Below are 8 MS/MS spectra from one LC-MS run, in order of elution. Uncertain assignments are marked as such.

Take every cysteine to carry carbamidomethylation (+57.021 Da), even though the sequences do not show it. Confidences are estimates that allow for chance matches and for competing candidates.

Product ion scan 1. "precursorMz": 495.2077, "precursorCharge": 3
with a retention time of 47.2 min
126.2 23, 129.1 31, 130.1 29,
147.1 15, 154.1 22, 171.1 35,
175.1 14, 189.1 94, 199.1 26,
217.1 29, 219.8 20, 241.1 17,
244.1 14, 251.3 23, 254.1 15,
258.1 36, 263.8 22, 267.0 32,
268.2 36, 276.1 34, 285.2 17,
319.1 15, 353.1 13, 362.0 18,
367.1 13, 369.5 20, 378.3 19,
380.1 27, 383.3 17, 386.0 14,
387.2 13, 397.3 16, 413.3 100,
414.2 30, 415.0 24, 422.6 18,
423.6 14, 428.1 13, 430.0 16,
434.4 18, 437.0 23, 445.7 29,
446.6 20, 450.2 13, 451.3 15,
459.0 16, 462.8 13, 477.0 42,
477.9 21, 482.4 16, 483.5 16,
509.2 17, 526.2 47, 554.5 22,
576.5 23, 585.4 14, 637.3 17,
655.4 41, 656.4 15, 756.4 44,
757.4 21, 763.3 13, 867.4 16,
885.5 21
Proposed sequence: SES[+79.9663]TNETEIHEK
Posterior probability: 0.75
Could also be: SEST[+79.9663]NETEIHEK 0.20
Fragment matches, taking the likeliest candidate: {"y1-H2O": 129.1, "y1": 147.1, "a2": 189.1, "b2-H2O": 199.1, "b2": 217.1, "y2-H2O": 258.1, "y4++": 263.8, "y2": 276.1, "y3": 413.3, "y3 iso1": 414.2, "precursor-H3PO4+++": 462.8, "y4": 526.2, "y10-H3PO4++": 585.4, "y5": 655.4, "y5 iso1": 656.4, "y6": 756.4, "y6 iso1": 757.4, "y7": 885.5}

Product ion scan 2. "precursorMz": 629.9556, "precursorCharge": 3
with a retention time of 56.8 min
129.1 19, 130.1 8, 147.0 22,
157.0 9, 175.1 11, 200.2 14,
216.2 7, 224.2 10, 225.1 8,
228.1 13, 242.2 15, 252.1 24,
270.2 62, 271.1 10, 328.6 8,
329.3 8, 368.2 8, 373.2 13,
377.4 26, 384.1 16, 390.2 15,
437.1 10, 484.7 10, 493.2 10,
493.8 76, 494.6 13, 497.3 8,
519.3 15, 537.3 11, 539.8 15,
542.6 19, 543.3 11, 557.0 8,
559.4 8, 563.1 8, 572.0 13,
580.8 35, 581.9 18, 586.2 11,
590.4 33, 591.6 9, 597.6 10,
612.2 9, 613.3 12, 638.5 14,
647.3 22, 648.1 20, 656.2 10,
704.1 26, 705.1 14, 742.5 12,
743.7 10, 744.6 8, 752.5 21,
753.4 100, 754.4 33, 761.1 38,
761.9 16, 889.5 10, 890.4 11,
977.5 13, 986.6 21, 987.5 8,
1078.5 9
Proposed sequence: S[+79.9663]SLNLNTTSHPHEASGR
Posterior probability: 0.50
Could also be: SS[+79.9663]LNLNTTSHPHEASGR 0.50
Fragment matches, taking the likeliest candidate: {"b2-H3PO4 or y1-H2O": 157.0, "y1": 175.1, "b3-H3PO4": 270.2, "b3": 368.2, "y4-NH3": 373.2, "y7++": 377.4, "b4-H3PO4": 384.1, "y4": 390.2, "b5-H3PO4": 497.3, "y5": 519.3, "y10++": 539.8, "b10-H2O++": 559.4, "y11++": 590.4, "precursor-H3PO4+++": 597.6, "y12++": 647.3, "y6": 656.2, "y13++": 704.1, "y7": 753.4, "y7 iso1": 754.4, "y14++": 761.1, "y8": 890.4, "y9": 977.5, "y10": 1078.5}

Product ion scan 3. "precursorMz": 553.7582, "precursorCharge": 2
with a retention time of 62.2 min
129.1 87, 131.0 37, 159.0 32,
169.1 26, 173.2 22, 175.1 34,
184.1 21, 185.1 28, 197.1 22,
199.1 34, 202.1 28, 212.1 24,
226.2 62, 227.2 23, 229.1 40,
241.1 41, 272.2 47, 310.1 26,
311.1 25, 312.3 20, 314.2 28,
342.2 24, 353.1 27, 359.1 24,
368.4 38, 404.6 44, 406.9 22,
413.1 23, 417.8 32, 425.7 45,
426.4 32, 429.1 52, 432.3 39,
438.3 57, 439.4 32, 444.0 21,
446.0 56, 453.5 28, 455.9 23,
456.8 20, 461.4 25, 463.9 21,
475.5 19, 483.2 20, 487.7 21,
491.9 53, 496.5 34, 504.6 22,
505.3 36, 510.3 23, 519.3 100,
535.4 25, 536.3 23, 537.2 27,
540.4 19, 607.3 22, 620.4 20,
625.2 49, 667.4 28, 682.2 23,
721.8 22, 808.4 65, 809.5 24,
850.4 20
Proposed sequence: NNLQTPS[+79.9663]PR
Posterior probability: 0.50
Could also be: NNLQT[+79.9663]PSPR 0.45
Fragment matches, taking the likeliest candidate: {"y1": 175.1, "b2-NH3": 212.1, "b2": 229.1, "y2": 272.2, "a3": 314.2, "b3": 342.2, "y4-H3PO4": 438.3, "y6-H3PO4": 667.4}

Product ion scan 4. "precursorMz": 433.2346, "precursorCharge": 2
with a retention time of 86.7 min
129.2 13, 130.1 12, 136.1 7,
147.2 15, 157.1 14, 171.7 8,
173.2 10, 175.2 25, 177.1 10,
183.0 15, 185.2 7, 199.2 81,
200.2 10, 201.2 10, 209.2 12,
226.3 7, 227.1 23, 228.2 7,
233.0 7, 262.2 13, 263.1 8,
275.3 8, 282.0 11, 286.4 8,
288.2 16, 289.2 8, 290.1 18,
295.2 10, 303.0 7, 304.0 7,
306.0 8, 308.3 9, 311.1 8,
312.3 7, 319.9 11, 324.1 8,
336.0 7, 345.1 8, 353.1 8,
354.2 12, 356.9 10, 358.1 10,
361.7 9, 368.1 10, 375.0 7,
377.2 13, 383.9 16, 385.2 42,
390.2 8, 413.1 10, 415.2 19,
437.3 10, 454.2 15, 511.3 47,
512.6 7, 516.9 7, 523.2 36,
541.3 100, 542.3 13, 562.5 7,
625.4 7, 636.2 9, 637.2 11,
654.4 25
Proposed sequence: LLSS[+79.9663]PLR
Posterior probability: 0.85
Could also be: LLS[+79.9663]SPLR 0.15
Fragment matches, taking the likeliest candidate: {"y1-H2O": 157.1, "y1": 175.2, "a2": 199.2, "b2-H2O": 209.2, "b2": 227.1, "y2": 288.2, "y3": 385.2, "y4-H3PO4": 454.2, "y5-H3PO4": 541.3, "y5-H3PO4 iso1": 542.3, "y6-H3PO4": 654.4}

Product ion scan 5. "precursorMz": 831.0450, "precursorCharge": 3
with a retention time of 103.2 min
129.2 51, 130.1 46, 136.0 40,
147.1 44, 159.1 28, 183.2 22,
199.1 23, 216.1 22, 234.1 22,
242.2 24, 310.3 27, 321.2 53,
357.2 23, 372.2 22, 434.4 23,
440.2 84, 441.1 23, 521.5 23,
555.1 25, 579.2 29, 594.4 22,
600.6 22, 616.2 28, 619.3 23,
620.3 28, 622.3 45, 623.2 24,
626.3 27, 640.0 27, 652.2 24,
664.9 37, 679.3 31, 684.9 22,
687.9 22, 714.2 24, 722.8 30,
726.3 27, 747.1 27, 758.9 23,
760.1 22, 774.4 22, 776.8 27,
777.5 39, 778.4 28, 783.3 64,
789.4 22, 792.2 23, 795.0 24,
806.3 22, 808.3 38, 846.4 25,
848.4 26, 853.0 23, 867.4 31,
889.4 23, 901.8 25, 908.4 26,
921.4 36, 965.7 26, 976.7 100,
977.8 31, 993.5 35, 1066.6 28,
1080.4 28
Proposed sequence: TPS[+79.9663]PSSSALNSSNTSNAWTTVSSK
Posterior probability: 0.55
Could also be: TPSPS[+79.9663]SSALNSSNTSNAWTTVSSK 0.15; TPSPSS[+79.9663]SALNSSNTSNAWTTVSSK 0.10; T[+79.9663]PSPSSSALNSSNTSNAWTTVSSK 0.10
Fragment matches, taking the likeliest candidate: {"y1-H2O": 129.2, "y1": 147.1, "Imm-W": 159.1, "b2": 199.1, "y2-H2O": 216.1, "y2": 234.1, "y3": 321.2, "y8++": 440.2, "b6-H2O": 619.3, "y6": 622.3, "y6 iso1": 623.2, "b7-H3PO4": 626.3, "y7": 808.3, "b9": 908.4, "y9": 993.5, "y10": 1080.4}

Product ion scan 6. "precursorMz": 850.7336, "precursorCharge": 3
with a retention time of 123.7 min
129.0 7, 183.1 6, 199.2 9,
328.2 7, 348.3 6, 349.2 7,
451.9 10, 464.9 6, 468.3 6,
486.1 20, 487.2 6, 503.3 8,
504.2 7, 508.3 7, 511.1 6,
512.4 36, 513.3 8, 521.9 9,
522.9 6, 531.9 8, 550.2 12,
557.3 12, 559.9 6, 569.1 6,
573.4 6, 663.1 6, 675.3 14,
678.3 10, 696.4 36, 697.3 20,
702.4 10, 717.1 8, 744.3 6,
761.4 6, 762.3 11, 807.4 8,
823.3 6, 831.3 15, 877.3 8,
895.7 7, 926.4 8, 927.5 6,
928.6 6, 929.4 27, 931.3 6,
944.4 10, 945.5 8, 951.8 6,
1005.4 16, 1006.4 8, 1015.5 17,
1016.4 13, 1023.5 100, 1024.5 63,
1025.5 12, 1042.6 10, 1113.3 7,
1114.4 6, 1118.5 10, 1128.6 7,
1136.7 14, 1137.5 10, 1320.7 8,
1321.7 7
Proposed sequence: ST[+79.9663]PSDQYEEIAIIPTEPLHSDK
Posterior probability: 0.60
Could also be: STPS[+79.9663]DQYEEIAIIPTEPLHSDK 0.15; S[+79.9663]TPSDQYEEIAIIPTEPLHSDK 0.10
Fragment matches, taking the likeliest candidate: {"y3": 349.2, "y4-H2O": 468.3, "y9++": 512.4, "y14+++": 521.9, "b5-H2O": 550.2, "y10++": 569.1, "b6-H2O or y6-H2O": 678.3, "y6": 696.4, "y6 iso1": 697.3, "y7-H2O": 807.4, "a7": 831.3, "y8": 926.4, "y9": 1023.5, "y9 iso1": 1024.5, "y10": 1136.7, "y10 iso1": 1137.5, "y12": 1320.7, "y12 iso1": 1321.7}

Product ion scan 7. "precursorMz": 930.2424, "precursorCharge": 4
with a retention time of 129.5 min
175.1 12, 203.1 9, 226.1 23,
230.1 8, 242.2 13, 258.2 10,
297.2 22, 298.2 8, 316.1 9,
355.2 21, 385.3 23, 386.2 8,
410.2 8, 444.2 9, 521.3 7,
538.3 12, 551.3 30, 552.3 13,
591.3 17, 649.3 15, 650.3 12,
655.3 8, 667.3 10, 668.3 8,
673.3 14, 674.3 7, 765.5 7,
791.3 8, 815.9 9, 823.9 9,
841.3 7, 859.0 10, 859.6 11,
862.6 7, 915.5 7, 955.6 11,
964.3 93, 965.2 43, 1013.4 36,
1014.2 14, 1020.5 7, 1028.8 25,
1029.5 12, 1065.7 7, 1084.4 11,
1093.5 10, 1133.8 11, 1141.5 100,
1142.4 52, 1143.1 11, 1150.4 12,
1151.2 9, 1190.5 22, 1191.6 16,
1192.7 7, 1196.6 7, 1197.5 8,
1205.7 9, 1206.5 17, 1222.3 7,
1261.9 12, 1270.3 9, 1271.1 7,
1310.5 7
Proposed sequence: MALQTQPAQLQEPQEPLSTLRPVSNPTIPS[+79.9663]PLR
Posterior probability: 0.98
Fragment matches: {"y1": 175.1, "b2": 203.1, "b3": 316.1, "y3": 385.3, "y3 iso1": 386.2, "b4": 444.2, "y5-H3PO4": 551.3, "y5": 649.3, "b6-H2O": 655.3, "b6": 673.3, "b6 iso1": 674.3, "y7-H3PO4": 765.5, "b8": 841.3, "y8-H3PO4": 862.6, "y17-H3PO4++": 915.5, "y17-H2O++": 955.6, "y17++ or y18-H3PO4++": 964.3, "y18++": 1013.4, "y19-H3PO4++": 1028.8, "b10-NH3": 1065.7, "y20++": 1141.5, "y21++ or y32-H2O+++": 1190.5, "y32+++": 1196.6, "y22-H3PO4++": 1205.7}

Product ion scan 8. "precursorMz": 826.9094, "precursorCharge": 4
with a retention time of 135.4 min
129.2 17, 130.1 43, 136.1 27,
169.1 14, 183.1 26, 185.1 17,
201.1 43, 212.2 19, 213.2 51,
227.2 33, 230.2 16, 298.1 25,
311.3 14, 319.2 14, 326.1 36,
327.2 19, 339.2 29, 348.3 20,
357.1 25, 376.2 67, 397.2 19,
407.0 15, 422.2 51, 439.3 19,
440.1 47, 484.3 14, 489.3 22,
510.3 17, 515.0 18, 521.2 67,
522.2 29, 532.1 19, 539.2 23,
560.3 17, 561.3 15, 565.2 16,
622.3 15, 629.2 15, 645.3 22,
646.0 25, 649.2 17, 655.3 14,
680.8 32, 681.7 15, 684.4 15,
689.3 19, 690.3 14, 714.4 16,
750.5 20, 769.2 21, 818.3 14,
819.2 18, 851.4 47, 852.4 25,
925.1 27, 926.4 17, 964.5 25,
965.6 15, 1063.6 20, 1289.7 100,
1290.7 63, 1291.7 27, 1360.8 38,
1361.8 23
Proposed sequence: EVQTVTWTLCGT[+79.9663]PDYIAPEVITTKPYNK
Posterior probability: 0.50
Could also be: EVQTVTWT[+79.9663]LCGTPDYIAPEVITTKPYNK 0.20; EVQT[+79.9663]VTWTLCGTPDYIAPEVITTKPYNK 0.10; EVQTVT[+79.9663]WTLCGTPDYIAPEVITTKPYNK 0.10
Fragment matches, taking the likeliest candidate: {"y1-NH3": 130.1, "Imm-Y": 136.1, "a2": 201.1, "b3-H2O": 339.2, "b3": 357.1, "y6++": 376.2, "b4-H2O": 440.1, "y4": 521.2, "y4 iso1": 522.2, "y5": 649.2, "y12++": 680.8, "y6": 750.5, "y14++": 819.2, "y7": 851.4, "y7 iso1": 852.4, "y16++": 925.1, "y8": 964.5, "y8 iso1": 965.6, "y9": 1063.6, "y11": 1289.7, "y11 iso1": 1290.7, "y12": 1360.8, "y12 iso1": 1361.8}

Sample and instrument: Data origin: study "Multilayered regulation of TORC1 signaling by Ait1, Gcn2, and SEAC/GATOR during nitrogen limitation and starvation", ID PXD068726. The sample is from Saccharomyces cerevisiae. The study examines how the TORC1 regulators Ait1, Gcn2 and SEAC/GATOR tune TORC1 signalling in budding yeast as cells shift from glutamine to proline medium and then to complete nitrogen starvation. Phosphoproteomics, with total protein measured from the enrichment flow-through, is compared across mutant strains and nitrogen conditions. Proteins were subjected to digestion with trypsin. The instrument in this experiment was Orbitrap Fusion Lumos. Fragment masses are of low resolution, good to about 0.5 m/z.